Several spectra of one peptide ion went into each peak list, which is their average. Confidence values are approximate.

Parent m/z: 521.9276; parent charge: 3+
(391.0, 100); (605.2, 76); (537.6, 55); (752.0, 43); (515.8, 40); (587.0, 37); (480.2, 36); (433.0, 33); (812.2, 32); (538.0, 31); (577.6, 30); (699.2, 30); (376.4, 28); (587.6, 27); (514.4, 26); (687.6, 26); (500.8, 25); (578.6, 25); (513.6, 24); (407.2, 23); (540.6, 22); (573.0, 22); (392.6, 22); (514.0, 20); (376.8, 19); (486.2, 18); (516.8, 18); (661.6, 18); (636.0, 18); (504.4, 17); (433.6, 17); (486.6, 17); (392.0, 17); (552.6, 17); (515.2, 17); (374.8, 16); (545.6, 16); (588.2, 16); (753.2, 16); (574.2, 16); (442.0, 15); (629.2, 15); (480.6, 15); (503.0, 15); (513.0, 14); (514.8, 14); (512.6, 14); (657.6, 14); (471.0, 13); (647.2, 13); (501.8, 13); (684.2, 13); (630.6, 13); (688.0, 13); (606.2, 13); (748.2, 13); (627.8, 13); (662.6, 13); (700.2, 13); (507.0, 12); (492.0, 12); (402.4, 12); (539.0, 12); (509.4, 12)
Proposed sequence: KLAEQELM(+15.99)DVSER, confident
PTMs: oxidation on M8
Labelled peaks: y6++ 376.8 | y3 391.0 | y3 isotope 392.0 | y7++ 433.0 | b4 442.0 | b8++ 480.2 | precursor-H2O+++ 515.8 | b9++ 537.6 | b10++ 587.0 | y5 605.2 | y5 isotope 606.2 | b11++ 630.6 | y11++ 661.6 | b6 699.2 | b6 isotope 700.2 | y6 752.0 | b7 812.2

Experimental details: Species of origin: Danio rerio. Tandem mass spectra were obtained by CID. Fragment tolerance: 0.5 m/z.